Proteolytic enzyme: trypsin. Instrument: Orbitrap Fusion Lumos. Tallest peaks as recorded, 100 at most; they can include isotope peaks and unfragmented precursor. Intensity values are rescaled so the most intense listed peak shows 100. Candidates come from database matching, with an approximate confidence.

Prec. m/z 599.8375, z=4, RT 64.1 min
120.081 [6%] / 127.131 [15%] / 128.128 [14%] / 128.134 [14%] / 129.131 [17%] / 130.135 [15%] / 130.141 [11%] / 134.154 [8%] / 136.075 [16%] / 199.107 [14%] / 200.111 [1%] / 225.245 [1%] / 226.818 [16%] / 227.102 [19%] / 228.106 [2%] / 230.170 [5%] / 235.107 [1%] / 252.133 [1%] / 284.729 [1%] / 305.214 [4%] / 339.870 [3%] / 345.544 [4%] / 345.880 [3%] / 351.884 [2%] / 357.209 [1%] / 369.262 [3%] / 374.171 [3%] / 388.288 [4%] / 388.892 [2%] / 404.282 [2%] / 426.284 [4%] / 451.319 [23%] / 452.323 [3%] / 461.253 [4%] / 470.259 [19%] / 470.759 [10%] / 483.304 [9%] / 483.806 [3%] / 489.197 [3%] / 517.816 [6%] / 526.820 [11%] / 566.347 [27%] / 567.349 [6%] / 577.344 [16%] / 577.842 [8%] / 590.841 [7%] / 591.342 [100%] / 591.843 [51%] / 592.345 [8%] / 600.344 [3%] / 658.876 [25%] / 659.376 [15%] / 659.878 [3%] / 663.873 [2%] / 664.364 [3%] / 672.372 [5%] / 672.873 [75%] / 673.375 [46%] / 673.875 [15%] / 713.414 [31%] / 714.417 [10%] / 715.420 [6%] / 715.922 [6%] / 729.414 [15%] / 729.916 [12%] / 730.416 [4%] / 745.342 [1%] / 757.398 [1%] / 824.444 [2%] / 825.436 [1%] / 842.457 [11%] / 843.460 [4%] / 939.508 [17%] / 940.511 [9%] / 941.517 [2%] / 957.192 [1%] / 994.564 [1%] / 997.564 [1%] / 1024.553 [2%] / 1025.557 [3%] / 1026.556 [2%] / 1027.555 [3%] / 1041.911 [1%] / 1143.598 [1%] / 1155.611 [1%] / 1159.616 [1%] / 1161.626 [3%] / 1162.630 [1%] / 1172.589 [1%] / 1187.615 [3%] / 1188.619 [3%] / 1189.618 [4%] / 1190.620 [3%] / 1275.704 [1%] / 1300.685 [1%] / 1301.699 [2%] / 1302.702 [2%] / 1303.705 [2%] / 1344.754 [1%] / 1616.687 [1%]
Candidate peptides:
1) (tmtpro)-K(tmtpro)NNSEYIPEFDK(tmtpro) (99%)
Mods: a TMTpro tag on the N-terminus, a TMTpro tag on K1 and a TMTpro tag on K12
Formula: C90[13C]21H173N19[15N]6O32
Calculated mass: 2395.3205 Da
Mass error: +0.2 ppm
Backbone bonds with an ion: 11 of 11
Order not fixed by the main ion series: none
Identified fragments:
451.319 y1
566.347 y2
713.414 y3
357.209 y3^2+
842.457 y4
939.508 y5
470.259 y5^2+
369.262 b1^2+
426.284 b2^2+
483.304 b3^2+
526.820 b4^2+
591.342 b5^2+
672.873 b6^2+
729.414 b7^2+
824.444 y4-H2O
825.436 y4-NH3
461.253 y5-H2O^2+
517.816 b4-H2O^2+
663.873 b6-H2O^2+
664.364 b6-NH3^2+
199.107 internal PE-CO
227.102 internal PE
374.171 internal PEF
489.197 internal PEFD
120.081 immonium F
136.075 immonium Y
305.214 cleaved tag
127.131 reporter
128.128 reporter
128.134 reporter
129.131 reporter
130.135 reporter
130.141 reporter
134.154 reporter
200.111 internal PE-CO isotope
228.106 internal PE isotope
452.323 y1 isotope
470.759 y5^2+ isotope
483.806 b3^2+ isotope
567.349 y2 isotope
591.843 b5^2+ isotope
592.345 b5^2+ 2nd isotope
673.375 b6^2+ isotope
673.875 b6^2+ 2nd isotope
714.417 y3 isotope
715.420 y3 2nd isotope
729.916 b7^2+ isotope
730.416 b7^2+ 2nd isotope
843.460 y4 isotope
940.511 y5 isotope
941.517 y5 2nd isotope